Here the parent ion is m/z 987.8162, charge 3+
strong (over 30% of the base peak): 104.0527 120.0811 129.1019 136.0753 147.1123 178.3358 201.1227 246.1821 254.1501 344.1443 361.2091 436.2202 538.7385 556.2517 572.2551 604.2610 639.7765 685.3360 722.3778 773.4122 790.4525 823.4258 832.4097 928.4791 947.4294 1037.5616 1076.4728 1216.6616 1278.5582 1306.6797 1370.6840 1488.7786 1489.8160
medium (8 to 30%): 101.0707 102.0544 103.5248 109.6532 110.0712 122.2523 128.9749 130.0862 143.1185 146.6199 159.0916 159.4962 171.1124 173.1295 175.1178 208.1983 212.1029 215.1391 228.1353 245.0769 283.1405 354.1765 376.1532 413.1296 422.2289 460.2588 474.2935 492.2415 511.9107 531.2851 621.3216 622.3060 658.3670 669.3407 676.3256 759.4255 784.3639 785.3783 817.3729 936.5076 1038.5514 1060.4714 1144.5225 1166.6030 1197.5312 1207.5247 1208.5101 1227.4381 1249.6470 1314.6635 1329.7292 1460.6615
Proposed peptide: NPAAM[+15.9949]ALFDEMALSLGFETITTM[+15.9949]IDVK
Certainty: highly likely, 85%
Not ruled out: PNAAM[+15.9949]ALFDEMALSLGFETITTM[+15.9949]IDVK (less likely, 10%)
The peaks leave doubt about the order of one residue pair.
PTMs: oxidation on M5 and oxidation on M23; Elemental formula: C130H209N29O43S3; Theoretical neutral mass: 2960.4221 Da; Matched intensity: 50%; Bonds covered: 21 of 26; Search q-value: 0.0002; Source protein: Long-chain fatty acid transport protein (VC_1043, Q9KT62); Species: Vibrio cholerae; Neutral mass: 2960.427 Da
Ion assignments (best match):
* 102.0544 = immonium E
* 104.0527 = immonium M
* 120.0811 = immonium F
* 129.1019 = y1-H2O
* 130.0862 = y1-NH3
* 143.1185 = internal-LG-CO
* 147.1123 = y1
* 171.1124 = internal-LG
* 173.1295 = internal-LS-CO
* 201.1227 = internal-LS
* 212.1029 = b2
* 215.1391 = internal-TI
* 245.0769 = internal-DE
* 246.1821 = y2
* 283.1405 = b3
* 354.1765 = b4
* 361.2091 = y3
* 376.1532 = internal-M[+15.9949]ID
* 474.2935 = y4
* 572.2551 = b6
* 621.3216 = y5
* 685.3360 = b7
* 722.3778 = y6
* 759.4255 = y7-CH4SO
* 823.4258 = y7
* 832.4097 = b8
* 936.5076 = y8
* 947.4294 = b9
* 1037.5616 = y9
* 1076.4728 = b10
* 1166.6030 = y10
* 1207.5247 = b11
* 1278.5582 = b12
* 1370.6840 = y12
* 1460.6615 = b14-H2O

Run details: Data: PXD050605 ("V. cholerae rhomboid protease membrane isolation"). Source organism: Vibrio cholerae O1 biovar El Tor str. N16961. Membrane fractions of Vibrio cholerae wild type, a glpG deletion mutant and an rssP insertion mutant were compared by label-free proteomics. The aim was to find proteins that need the rhomboid proteases GlpG or RssP for membrane localization. Cells lysed by French Press, membranes pelleted by ultracentrifugation, SDS-PAGE gel cut into 10 bands, in-gel trypsin digestion, nanoLC-MS/MS on Orbitrap Fusion Lumos, data-dependent acquisition. Conditions of this sample: strain: N16961; material: membrane fraction; fraction: gel band 10. Digestion protease: trypsin. The instrument used was Orbitrap Fusion Lumos.